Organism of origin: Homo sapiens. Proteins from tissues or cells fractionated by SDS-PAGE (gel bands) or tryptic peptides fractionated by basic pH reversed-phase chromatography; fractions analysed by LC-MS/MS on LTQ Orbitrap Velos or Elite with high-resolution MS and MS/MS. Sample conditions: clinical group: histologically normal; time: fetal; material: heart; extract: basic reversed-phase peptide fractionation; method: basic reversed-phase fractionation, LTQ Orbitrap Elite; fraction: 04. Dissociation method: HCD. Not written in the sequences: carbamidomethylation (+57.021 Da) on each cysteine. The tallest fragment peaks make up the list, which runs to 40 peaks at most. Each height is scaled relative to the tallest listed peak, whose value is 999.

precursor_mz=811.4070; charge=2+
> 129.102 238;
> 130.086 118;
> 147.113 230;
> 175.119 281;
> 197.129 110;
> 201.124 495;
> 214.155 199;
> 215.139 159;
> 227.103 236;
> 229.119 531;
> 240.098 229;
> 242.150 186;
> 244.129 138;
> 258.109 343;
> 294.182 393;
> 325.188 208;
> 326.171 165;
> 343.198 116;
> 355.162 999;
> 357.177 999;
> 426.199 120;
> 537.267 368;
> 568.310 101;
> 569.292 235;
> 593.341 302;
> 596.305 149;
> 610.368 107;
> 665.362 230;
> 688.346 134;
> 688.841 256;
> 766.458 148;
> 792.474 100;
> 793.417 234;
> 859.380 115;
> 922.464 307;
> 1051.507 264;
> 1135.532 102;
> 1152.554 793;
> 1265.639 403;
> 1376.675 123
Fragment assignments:
| m/z | ion |
|---|---|
| 357.177 | b3 |
| 1152.554 | y9 |
| 229.119 | b2 |
| 201.124 | a2 |
| 1265.639 | y10 |
| 294.182 | y2 |
| 537.267 | y4 |
| 258.109 | int EQ |
| 922.464 | y7 |
| 1051.507 | y8 |
| 688.841 | y11-NH3++ |
| 129.102 | y1-H2O |
| 793.417 | y6 |
| 665.362 | y5 |
| 147.113 | y1 |
| 240.098 | int EQ-H2O |
| 325.188 | int QLT-H2O |
| 214.155 | int QL-CO |
| 242.150 | int QL |
| 215.139 | int LT |
| 688.346 | y11-H2O++ |
| 1376.675 | y11-NH3 |
| 130.086 | y1-NH3 |
| 343.198 | int QLT |
| 197.129 | int LT-H2O |
| 1135.532 | y9-NH3 |
Candidate: VEQLTEEQKNEFK
How sure: 0.99
Calculated monoisotopic mass: 1620.7995 Da
Protein: Troponin C, slow skeletal and cardiac muscles (TNNC1, P63316)
Residues: 9-21
Observed mass: 1620.799 Da
Stretches of unproven order: V1-E2, N10-E11